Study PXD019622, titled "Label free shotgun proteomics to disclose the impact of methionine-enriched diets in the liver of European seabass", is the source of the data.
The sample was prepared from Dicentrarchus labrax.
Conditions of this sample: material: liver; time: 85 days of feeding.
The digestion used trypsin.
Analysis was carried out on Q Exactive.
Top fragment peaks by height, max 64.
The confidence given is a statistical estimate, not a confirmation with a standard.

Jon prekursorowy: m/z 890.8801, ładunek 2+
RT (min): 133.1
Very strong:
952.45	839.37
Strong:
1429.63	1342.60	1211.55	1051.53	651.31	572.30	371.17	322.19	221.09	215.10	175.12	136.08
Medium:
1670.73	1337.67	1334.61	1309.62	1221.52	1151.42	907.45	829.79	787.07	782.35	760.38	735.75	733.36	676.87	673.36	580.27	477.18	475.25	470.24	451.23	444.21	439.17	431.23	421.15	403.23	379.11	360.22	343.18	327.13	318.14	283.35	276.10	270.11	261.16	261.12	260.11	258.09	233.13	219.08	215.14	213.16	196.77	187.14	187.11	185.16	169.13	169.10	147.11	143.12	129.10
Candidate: YGMSMC[Carbamidomethyl]VLGMAEEFR
Probability: 99%
Elemental formula: C75H117N19O23S4
Monoisotopic mass: 1779.7453 Da
Share of listed intensity explained: 57%
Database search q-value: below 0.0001
Precursor neutral mass: 1779.746 Da
Peak identities: 175.12 (y1 +R); 322.19 (y2 +F); 451.23 (y3 +E); 580.27 (y4 +E); 651.31 (y5 +A); 782.35 (y6 +M); 839.37 (y7 +G); 952.45 (y8 +L); 1051.53 (y9 +V); 1211.55 (y10 +C[Carbamidomethyl]); 1342.60 (y11 +M); 1429.63 (y12 +S); 221.09 (b2 +YG); 439.17 (b4 +MS); 421.15 (b4-H2O); 185.16 (internal VL-CO); 213.16 (internal VL); 219.08 (internal MS); 258.09 (internal GMS-H2O); 260.11 (internal C[Carbamidomethyl]V); 276.10 (internal GMS); 379.11 (internal SMC[Carbamidomethyl]); 136.08 (imm Y)